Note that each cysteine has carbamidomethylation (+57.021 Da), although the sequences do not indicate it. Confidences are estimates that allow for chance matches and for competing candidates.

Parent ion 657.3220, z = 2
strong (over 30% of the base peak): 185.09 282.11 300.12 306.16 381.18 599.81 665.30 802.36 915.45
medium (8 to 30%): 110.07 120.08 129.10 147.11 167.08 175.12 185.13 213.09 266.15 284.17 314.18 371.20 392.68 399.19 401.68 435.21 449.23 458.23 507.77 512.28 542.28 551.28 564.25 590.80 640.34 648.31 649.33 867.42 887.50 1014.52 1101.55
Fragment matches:
m/z 175.12: y1
m/z 306.16: y2
m/z 435.21: y3
m/z 564.25: y4
m/z 665.30: y5
m/z 802.36: y6
m/z 401.68: y6++
m/z 915.45: y7
m/z 458.23: y7++
m/z 1014.52: y8
m/z 507.77: y8++
m/z 1101.55: y9
m/z 551.28: y9++
m/z 599.81: y10++
m/z 213.09: b2
m/z 300.12: b3
m/z 399.19: b4
m/z 512.28: b5
m/z 649.33: b6
m/z 392.68: y6-H2O++
m/z 449.23: y7-H2O++
m/z 542.28: y9-H2O++
m/z 590.80: y10-H2O++
m/z 282.11: b3-H2O
m/z 381.18: b4-H2O
m/z 185.09: a2
m/z 371.20: a4
m/z 648.31: precursor-H2O++
m/z 266.15: PSV-H2O internal
m/z 284.17: PSV internal
m/z 110.07: imm H
Candidates:
1) DPSVLHTEEMR [99%]
PTMs: none | Measured neutral mass: 1312.629 Da | Cleavage: one end was not made by the enzyme | Order not shown by the fragments: none

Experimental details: In terms of species, the sample is from Homo sapiens. Conditions of this sample: strain: HK-2; material: cells; treatment: sodium oxalate. The protease used was trypsin. The fragmentation method was HCD, and the measurements were made on Q Exactive.